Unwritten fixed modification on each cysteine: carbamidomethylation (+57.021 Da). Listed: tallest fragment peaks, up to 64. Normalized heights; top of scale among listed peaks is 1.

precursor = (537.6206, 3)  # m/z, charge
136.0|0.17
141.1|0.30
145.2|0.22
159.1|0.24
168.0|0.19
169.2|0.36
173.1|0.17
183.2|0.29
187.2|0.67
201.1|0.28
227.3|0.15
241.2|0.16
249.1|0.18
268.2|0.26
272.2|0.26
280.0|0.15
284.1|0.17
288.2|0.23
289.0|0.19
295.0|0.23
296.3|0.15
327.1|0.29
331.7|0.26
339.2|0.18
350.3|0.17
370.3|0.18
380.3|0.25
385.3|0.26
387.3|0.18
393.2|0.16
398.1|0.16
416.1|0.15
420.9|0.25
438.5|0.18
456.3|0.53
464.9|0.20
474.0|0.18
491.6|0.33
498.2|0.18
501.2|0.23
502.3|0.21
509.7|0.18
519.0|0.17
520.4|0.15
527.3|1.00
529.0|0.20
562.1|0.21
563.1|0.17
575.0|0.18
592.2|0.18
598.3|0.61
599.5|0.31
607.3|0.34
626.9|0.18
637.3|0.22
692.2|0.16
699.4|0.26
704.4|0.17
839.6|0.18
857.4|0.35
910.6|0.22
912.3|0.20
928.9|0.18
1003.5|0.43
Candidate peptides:
#1 GEAGTPVAAGTTAAAIPR (99%)
Monoisotopic mass: 1609.8424 Da | Precursor error: -1.5 ppm | Explained intensity: 31% | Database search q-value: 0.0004 | Protein match: Numb-like protein (NUMBL, Q9Y6R0) | Protein positions: 275-292 | Species: Homo sapiens
Peak identities: a2 (159.1), b2 (187.2), y2 (272.2), y7^2 (350.3), y3 (385.3), b5 (416.1), y4 (456.3), y10^2 (464.9), y5 (527.3), y6 or y13^2 (598.3), y7 (699.4), y9 (857.4), b11 (912.3)

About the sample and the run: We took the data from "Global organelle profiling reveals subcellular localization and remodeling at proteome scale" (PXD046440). Species listed for the study: Homo sapiens and Human coronavirus OC43. Native immunoprecipitation of endogenously tagged proteins from HEK293 cells, on-bead tryptic digestion; reverse-phase nanoLC (EasyNano 1200) coupled to Orbitrap Fusion Lumos. Conditions of this sample: strain: HEK293; material: cells. The digesting enzyme was trypsin. Fragmentation by HCD; spectra measured on Orbitrap Fusion Lumos. MS2 resolution: low (0.5 m/z tolerance).